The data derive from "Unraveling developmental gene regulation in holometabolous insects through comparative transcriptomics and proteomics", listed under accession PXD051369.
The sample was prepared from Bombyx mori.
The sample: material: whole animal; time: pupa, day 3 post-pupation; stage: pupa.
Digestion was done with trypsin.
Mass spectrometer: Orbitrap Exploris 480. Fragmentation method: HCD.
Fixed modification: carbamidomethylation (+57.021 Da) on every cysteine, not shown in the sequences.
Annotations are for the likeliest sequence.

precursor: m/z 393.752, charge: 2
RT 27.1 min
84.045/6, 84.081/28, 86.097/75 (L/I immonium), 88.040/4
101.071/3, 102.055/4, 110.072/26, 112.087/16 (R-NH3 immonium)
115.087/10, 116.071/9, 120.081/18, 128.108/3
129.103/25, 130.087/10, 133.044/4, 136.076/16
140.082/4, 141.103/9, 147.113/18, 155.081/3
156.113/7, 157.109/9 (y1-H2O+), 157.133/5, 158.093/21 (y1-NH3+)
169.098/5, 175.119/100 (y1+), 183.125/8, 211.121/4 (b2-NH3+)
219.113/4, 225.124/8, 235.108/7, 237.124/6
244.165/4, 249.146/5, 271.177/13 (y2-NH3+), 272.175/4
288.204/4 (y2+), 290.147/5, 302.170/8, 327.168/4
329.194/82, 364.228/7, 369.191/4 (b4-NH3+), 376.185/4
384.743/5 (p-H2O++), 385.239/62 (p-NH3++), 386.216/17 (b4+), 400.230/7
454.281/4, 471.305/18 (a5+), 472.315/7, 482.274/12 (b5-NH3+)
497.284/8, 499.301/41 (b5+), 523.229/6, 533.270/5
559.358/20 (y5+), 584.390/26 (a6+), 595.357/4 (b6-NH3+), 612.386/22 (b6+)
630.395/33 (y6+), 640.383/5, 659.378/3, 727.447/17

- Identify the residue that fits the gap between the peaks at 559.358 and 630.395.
  A difference of 71.037 is observed; it matches alanine (A), residue mass 71.037.

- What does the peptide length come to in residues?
  7 amino acid residues.

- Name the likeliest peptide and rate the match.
  RASAILR
Confidence in the match: fairly confident
Alternatives: RALASLR (doubtful)
Another sequence also explains some of the peaks.

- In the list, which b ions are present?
  b4, b5 and b6.

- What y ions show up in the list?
  y1, y2, y5 and y6.

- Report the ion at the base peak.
  The annotation at m/z 175.119 is y1+, which stands for the last residue (R), charge 1+.

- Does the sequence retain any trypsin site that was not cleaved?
  It contains 1, located after R1.